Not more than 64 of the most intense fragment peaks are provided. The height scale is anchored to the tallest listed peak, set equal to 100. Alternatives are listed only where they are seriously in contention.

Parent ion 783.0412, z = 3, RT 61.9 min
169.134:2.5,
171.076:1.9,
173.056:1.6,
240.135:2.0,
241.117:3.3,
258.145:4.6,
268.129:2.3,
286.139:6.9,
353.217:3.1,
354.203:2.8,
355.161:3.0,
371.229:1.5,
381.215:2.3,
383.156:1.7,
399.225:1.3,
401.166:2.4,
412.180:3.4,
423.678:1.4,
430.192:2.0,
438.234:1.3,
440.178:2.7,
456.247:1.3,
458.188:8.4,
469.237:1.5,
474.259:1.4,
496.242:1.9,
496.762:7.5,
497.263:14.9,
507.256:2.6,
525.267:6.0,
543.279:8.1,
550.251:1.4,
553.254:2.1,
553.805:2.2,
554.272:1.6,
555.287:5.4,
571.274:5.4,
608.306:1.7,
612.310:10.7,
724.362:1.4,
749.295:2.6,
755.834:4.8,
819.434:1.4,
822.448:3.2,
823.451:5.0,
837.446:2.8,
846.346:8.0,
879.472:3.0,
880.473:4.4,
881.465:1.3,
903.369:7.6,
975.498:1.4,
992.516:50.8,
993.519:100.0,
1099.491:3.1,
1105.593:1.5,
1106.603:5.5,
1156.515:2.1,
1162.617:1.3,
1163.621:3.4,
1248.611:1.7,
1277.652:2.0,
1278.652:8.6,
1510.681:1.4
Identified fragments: y8 846.346 | y8^2+ 423.678 | y9 +G 903.369 | y11 +PV 1099.491 | y11^2+ 550.251 | y12 +G 1156.515 | y16 1510.681 | y16^2+ 755.834 | b2 +DG 173.056 | b3 +L 286.139 | b8 724.362 | b9 +L 837.446 | b14 1248.611 | b3-18 268.129 | b9-18 819.434 | a3 258.145
Suggested sequence: DGLQGPVGLP[Oxidation]GP[Oxidation]AGPVGP[Oxidation]P[Oxidation]GEDGDK, probability 40% or none of these, probability 60%

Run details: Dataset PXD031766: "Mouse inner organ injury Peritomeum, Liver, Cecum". Taxonomy: Mus musculus. Conditions of this sample: strain: C57BL/6J; genotype: wild type; material: peritoneum; site: distant wound; treatment: surface matrix labeling with NHS-biotin and distant injury; time: 24 hours post injury; extract: streptavidin pulldown of biotin-labeled matrix. Digestion: trypsin. Mass spectrometer: Q Exactive HF. Fragmentation method: HCD.